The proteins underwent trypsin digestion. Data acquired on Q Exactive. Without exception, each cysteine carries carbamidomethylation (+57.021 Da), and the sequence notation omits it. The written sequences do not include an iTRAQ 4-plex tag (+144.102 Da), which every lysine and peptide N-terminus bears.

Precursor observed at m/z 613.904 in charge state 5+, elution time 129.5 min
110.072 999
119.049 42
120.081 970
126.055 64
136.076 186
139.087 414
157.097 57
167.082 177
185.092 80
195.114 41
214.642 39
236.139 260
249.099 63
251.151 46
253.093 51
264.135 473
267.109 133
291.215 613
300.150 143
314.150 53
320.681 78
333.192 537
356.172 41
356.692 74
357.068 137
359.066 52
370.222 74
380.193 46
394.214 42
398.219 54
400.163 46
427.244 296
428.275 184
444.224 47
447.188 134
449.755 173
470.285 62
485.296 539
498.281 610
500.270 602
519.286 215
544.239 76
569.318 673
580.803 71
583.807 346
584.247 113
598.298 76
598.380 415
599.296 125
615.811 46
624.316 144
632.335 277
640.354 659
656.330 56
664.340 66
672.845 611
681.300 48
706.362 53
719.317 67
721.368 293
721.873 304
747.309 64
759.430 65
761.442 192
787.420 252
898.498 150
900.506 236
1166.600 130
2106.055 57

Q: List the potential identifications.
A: GPAGAAAFLHEPPS(+79.97)PPPSFDHYLGHK
Confidence: 99%
Other candidates: none found

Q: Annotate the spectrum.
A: imm. H 110.072, imm. F 120.081, imm. Y 136.076, int(PS-CO) 157.097, int(PS-H2O) 167.082, int(PS) 185.092, int(PP) 195.114, y2++ 214.642, int(HE-H2O) 249.099, int(LH) 251.151, int(DH) 253.093, int(HE) 267.109, y1+ 291.215, b3+ 370.222, int(LHE) 380.193, int(FLH) 398.219, int(FDH) 400.163, b4+ 427.244, y2+ 428.275, int(PSFD) 447.188, y6++ 449.755, a5+ 470.285, y3+ 485.296, b5+ 498.281, b10++ 519.286, int(PPSFD) 544.239, b6+ 569.318, y8++ 580.803, b11++ 583.807, int(PSFDH) 584.247, y4+ 598.380, y9-NH3++ 615.811, y9++ 624.316, b12++ 632.335, b7+ 640.354, y10++ 672.845, int(PPSFDH) 681.300, y11++ 721.368, y11++ isotope 721.873, int(PSFDHY) 747.309, a8+ 759.430, y5+ 761.442, b8+ 787.420, y6+ 898.498, b9+ 900.506, b11+ 1166.600

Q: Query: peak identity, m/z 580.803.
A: You are looking at y8++ at m/z 580.803, which corresponds to the last 8 residues (FDHYLGHK), charge 2+.

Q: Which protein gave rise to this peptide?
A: Protein FAM171A2 (Fam171a2, A2A699), residues 462 to 487.

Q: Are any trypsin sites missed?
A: It has none.